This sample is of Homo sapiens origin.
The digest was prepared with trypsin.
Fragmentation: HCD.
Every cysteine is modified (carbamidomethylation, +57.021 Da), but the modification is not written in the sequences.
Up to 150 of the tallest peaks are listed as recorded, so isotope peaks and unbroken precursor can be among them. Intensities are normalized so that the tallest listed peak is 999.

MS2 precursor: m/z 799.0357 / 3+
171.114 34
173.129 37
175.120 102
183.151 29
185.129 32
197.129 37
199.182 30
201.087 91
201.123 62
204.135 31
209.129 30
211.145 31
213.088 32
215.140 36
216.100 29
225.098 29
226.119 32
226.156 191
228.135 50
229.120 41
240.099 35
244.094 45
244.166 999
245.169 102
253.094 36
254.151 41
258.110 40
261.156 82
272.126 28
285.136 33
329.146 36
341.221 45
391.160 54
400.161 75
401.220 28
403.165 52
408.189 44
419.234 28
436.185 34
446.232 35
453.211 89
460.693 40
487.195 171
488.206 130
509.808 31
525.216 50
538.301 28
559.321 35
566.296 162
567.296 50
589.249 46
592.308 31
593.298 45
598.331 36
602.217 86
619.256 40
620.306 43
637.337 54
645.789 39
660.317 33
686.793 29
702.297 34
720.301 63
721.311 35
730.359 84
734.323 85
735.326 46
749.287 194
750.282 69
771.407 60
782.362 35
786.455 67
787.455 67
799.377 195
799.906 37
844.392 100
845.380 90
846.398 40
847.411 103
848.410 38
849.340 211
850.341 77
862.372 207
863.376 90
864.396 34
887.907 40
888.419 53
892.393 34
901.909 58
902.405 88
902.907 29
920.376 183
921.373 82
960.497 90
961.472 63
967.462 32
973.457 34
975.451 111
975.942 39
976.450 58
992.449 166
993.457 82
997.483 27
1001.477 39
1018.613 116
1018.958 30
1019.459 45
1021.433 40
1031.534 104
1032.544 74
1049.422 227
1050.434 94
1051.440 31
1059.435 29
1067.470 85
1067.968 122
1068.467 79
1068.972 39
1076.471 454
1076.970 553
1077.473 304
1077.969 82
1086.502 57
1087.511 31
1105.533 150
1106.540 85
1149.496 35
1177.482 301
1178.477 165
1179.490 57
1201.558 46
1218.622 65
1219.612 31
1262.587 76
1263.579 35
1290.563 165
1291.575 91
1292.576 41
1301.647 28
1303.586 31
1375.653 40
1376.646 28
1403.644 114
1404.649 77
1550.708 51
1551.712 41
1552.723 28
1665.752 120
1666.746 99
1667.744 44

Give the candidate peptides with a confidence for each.
  SREDMTEAEQIIFDHFSDPK	0.99

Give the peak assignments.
[(201.087, "int. EA"), (213.088, "int. DP"), (225.098, "int. DH-CO"), (226.156, "y2-H2O"), (240.099, "int. EQ-H2O"), (244.166, "y2"), (245.169, "y2 13C"), (253.094, "int. DH"), (258.110, "int. EQ"), (285.136, "int. HF"), (329.146, "int. AEQ"), (400.161, "int. FDH"), (446.232, "y4"), (460.693, "b8++"), (487.195, "int. DHFS"), (488.206, "b4"), (525.216, "b9++"), (589.249, "b10++"), (593.298, "y5"), (602.217, "b5-NH3"), (619.256, "b5"), (645.789, "b11++"), (702.297, "b6-H2O"), (720.301, "b6"), (730.359, "y6"), (845.380, "y7"), (849.340, "b7"), (850.341, "b7 13C"), (901.909, "b15++"), (902.405, "b15++ 13C"), (902.907, "b15++ 13C2"), (920.376, "b8"), (921.373, "b8 13C"), (975.451, "b16++"), (992.449, "y8"), (993.457, "y8 13C"), (1021.433, "a9"), (1049.422, "b9"), (1050.434, "b9 13C"), (1051.440, "b9 13C2"), (1067.470, "b18-H2O++"), (1067.968, "b18-NH3++"), (1068.467, "b18-NH3++ 13C"), (1068.972, "b18-NH3++ 13C2"), (1076.471, "b18++"), (1076.970, "b18++ 13C"), (1077.473, "b18++ 13C2"), (1077.969, "b18++ 13C3"), (1105.533, "y9"), (1106.540, "y9 13C"), (1177.482, "b10"), (1178.477, "b10 13C"), (1179.490, "b10 13C2"), (1218.622, "y10"), (1290.563, "b11"), (1291.575, "b11 13C"), (1292.576, "b11 13C2"), (1375.653, "a12"), (1376.646, "a12 13C"), (1403.644, "b12"), (1404.649, "b12 13C"), (1550.708, "b13"), (1551.712, "b13 13C"), (1552.723, "b13 13C2"), (1665.752, "b14"), (1666.746, "b14 13C"), (1667.744, "b14 13C2")]

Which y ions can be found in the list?
y2, y4, y5, y6, y7, y8, y9 and y10.

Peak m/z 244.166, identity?
m/z 244.166 corresponds to y2, i.e. the last 2 residues (PK), charge 1+.

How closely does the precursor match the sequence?
With a calculated m/z of 799.0339, the error comes to +2.3 ppm.